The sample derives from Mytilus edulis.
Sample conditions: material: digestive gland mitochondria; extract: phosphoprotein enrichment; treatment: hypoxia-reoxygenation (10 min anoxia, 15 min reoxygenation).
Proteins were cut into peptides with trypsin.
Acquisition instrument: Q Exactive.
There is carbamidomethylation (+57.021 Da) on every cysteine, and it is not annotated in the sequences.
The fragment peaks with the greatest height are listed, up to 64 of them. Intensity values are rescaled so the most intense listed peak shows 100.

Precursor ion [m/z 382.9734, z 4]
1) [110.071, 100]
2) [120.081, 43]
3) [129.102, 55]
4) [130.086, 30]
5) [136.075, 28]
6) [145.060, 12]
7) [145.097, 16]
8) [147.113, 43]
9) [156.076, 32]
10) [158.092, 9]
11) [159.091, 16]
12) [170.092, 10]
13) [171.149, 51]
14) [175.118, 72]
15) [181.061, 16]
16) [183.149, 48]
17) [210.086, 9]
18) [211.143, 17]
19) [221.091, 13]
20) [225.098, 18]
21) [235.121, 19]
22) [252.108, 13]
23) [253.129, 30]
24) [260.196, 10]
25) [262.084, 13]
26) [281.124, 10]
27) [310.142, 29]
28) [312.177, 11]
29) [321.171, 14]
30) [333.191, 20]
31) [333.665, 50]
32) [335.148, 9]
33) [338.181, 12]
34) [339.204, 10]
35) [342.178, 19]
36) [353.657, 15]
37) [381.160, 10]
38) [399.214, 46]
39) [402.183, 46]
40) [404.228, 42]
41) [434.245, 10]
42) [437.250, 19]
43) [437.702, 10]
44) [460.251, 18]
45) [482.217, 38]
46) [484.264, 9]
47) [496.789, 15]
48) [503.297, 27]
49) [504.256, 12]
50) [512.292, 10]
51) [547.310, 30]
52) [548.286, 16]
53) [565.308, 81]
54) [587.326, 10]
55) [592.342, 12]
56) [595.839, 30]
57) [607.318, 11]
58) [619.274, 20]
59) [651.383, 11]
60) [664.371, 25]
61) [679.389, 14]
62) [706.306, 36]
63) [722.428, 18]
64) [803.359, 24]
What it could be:
* PIQPTNRPLISHR (confidence 0.99)
Theoretical neutral mass: 1527.8634 Da
Mass error: +0.7 ppm
Matched intensity: 29%
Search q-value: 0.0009
Protein: Uncharacterized protein (MEDL_20514, A0A8S3RHB1)
Residues: 18-30
Precursor neutral mass: 1527.864 Da
Stretches of unproven order: P1-I2, N6-R7, P8-L9, I10-S11
Ions assigned:
1) [110.071, 100] imm. H
2) [120.081, 43] ?
3) [129.102, 55] ?
4) [130.086, 30] ?
5) [136.075, 28] ?
6) [145.060, 12] ?
7) [145.097, 16] ?
8) [147.113, 43] ?
9) [156.076, 32] ?
10) [158.092, 9] y1-NH3
11) [159.091, 16] ?
12) [170.092, 10] ?
13) [171.149, 51] ?
14) [175.118, 72] y1
15) [181.061, 16] ?
16) [183.149, 48] a2
17) [210.086, 9] ?
18) [211.143, 17] b2
19) [221.091, 13] ?
20) [225.098, 18] ?
21) [235.121, 19] ?
22) [252.108, 13] ?
23) [253.129, 30] ?
24) [260.196, 10] ?
25) [262.084, 13] ?
26) [281.124, 10] ?
27) [310.142, 29] ?
28) [312.177, 11] y2
29) [321.171, 14] ?
30) [333.191, 20] ?
31) [333.665, 50] ?
32) [335.148, 9] ?
33) [338.181, 12] int ISH
34) [339.204, 10] b3
35) [342.178, 19] ?
36) [353.657, 15] ?
37) [381.160, 10] ?
38) [399.214, 46] ?
39) [402.183, 46] ?
40) [404.228, 42] b7++
41) [434.245, 10] ?
42) [437.250, 19] ?
43) [437.702, 10] ?
44) [460.251, 18] ?
45) [482.217, 38] ?
46) [484.264, 9] ?
47) [496.789, 15] y8++
48) [503.297, 27] ?
49) [504.256, 12] ?
50) [512.292, 10] y4
51) [547.310, 30] y9++
52) [548.286, 16] ?
53) [565.308, 81] ?
54) [587.326, 10] y10-NH3++
55) [592.342, 12] ?
56) [595.839, 30] y10++
57) [607.318, 11] ?
58) [619.274, 20] ?
59) [651.383, 11] ?
60) [664.371, 25] ?
61) [679.389, 14] int PTNRPL
62) [706.306, 36] ?
63) [722.428, 18] y6
64) [803.359, 24] ?